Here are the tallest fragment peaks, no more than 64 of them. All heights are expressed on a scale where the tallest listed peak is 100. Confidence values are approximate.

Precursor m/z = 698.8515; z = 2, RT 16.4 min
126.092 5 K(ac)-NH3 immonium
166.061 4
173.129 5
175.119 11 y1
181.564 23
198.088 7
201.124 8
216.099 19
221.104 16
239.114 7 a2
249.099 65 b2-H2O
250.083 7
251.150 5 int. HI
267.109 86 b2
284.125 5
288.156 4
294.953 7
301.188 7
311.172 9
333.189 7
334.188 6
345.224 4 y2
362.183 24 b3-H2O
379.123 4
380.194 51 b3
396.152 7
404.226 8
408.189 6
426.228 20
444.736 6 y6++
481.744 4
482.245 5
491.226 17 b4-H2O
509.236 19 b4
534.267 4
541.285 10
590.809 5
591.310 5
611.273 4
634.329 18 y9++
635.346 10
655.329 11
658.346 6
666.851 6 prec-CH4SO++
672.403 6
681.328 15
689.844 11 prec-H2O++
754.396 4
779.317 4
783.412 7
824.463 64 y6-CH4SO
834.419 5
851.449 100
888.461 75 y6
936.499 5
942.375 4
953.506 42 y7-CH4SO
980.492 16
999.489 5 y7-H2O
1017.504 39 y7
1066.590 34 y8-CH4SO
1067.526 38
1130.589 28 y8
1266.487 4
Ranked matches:
1. EHIEPK[Acetyl]EM[Oxidation]K[Acetyl]R | 0.90
Chemical formula: C59H97N17O20S | Theoretical neutral mass: 1395.6817 Da | Error: +4.9 ppm | Matched intensity: 58% | Cleavages seen: 6 of 9 | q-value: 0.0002 | Protein match: Leucine--tRNA ligase, cytoplasmic (CDC60, P26637) | Protein positions: 984-993 | Organism: Saccharomyces cerevisiae | Order not shown by the fragments: P5-M8

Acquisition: Sampled organism(s): Saccharomyces cerevisiae. Protease for the digest: trypsin. MS/MS on Orbitrap Eclipse, fragmentation by HCD.